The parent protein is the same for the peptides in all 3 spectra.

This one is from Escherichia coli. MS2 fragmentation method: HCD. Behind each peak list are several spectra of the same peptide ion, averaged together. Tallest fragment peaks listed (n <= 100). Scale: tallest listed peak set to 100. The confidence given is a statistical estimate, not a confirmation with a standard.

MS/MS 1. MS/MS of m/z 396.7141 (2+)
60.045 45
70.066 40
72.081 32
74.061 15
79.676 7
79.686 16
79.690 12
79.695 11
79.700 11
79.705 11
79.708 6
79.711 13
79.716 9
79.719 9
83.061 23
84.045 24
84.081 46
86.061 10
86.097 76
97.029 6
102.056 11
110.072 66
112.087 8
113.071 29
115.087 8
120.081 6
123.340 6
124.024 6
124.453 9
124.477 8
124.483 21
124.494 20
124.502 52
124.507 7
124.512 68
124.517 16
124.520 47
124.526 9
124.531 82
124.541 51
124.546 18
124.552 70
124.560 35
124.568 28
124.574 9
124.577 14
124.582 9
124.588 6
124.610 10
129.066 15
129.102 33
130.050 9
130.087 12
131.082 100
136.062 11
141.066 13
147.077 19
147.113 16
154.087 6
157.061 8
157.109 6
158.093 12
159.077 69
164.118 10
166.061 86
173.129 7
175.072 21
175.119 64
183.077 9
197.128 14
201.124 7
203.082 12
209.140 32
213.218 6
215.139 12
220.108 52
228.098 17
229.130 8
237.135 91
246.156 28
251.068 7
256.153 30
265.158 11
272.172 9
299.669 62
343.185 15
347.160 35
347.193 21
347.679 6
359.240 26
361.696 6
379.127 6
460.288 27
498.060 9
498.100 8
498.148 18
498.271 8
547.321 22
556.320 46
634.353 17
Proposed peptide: ASSSTLAR, 99%
Labelled peaks:
- 131.082: a2
- 86.097: immonium L/I
- 159.077: b2
- 175.119: y1
- 60.045: immonium S
- 246.156: y2
- 460.288: y4
- 359.240: y3
- 547.321: y5
- 228.098: b3-H2O
- 634.353: y6
- 74.061: immonium T
- 141.066: b2-H2O
- 158.093: y1-NH3
- 265.158: y5-H2O 2+
- 229.130: y2-NH3
- 112.087: immonium R-NH3
- 157.109: y1-H2O

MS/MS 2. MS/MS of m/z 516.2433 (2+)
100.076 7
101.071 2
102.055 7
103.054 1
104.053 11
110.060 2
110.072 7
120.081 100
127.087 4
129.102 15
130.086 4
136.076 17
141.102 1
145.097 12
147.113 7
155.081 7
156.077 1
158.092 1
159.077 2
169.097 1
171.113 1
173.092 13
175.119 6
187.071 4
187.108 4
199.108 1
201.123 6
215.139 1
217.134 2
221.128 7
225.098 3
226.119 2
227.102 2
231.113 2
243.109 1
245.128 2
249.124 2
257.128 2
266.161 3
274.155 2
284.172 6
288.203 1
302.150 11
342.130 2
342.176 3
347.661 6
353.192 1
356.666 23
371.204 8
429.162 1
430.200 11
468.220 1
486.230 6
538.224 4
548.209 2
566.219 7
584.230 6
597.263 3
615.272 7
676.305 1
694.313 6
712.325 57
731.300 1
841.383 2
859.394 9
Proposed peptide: ATFPEDSHK, 99%
Labelled peaks:
- 120.081: immonium F
- 712.325: y6
- 356.666: y6 2+
- 129.102: y1-H2O
- 173.092: b2
- 145.097: a2
- 302.150: b3-H2O
- 430.200: y7 2+
- 859.394: y7
- 371.204: y3
- 615.272: y5
- 110.072: immonium H
- 221.128: TF-CO internal
- 155.081: b2-H2O
- 566.219: PEDSH internal
- 147.113: y1
- 102.055: immonium E
- 694.313: y6-H2O
- 347.661: y6-H2O 2+
- 486.230: y4
- 284.172: y2
- 130.086: y1-NH3
- 225.098: SH internal
- 266.161: y2-H2O
- 597.263: y5-H2O
- 217.134: FP-CO internal
- 342.130: PED internal
- 227.102: PE internal
- 245.128: FP internal
- 249.124: TF internal
- 231.113: TF-H2O internal
- 841.383: y7-H2O
- 199.108: PE-CO internal
- 429.162: PEDS internal
- 468.220: y4-H2O
- 353.192: y3-H2O

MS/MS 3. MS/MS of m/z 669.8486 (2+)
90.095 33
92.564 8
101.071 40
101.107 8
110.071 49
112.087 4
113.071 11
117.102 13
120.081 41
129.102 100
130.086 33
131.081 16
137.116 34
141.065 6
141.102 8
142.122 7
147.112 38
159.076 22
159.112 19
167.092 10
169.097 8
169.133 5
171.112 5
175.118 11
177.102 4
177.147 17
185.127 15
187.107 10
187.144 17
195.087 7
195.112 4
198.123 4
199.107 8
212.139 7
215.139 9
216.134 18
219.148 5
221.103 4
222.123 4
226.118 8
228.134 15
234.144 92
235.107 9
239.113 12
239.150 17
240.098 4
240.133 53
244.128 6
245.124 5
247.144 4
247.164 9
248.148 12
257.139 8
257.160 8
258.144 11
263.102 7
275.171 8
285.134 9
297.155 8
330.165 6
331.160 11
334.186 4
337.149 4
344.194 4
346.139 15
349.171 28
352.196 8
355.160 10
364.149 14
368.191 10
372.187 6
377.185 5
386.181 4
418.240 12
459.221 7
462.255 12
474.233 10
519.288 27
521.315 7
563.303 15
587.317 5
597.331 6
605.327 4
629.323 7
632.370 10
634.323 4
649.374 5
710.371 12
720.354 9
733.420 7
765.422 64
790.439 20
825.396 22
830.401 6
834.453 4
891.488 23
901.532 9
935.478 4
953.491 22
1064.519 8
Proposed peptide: ASVQKDFTIDSK, 99%
Labelled peaks:
- 129.102: y1-H2O
- 234.144: y2
- 240.133: b3-H2O
- 120.081: immonium F
- 101.071: immonium Q
- 147.112: y1
- 130.086: y1-NH3
- 349.171: y3
- 825.396: y7
- 953.491: y8
- 159.076: b2
- 216.134: y2-H2O
- 131.081: a2
- 346.139: DFT-H2O internal
- 563.303: y5
- 364.149: DFT internal
- 710.371: y6
- 462.255: y4
- 258.144: b3
- 331.160: y3-H2O
- 368.191: b4-H2O
- 1064.519: y9-NH3
- 101.107: immonium K
- 629.323: b6
- 330.165: TID internal
- 372.187: QKD internal
- 141.065: b2-H2O
- 935.478: y8-H2O
- 634.323: y11 2+

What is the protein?
Molybdate-binding protein ModA (modA, P37329).

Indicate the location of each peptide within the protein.
ASSSTLAR (61-68), ASVQKDFTIDSK (116-127), ATFPEDSHK (208-216).

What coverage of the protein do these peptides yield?
They account for 29 of the protein's 257 residues (11%).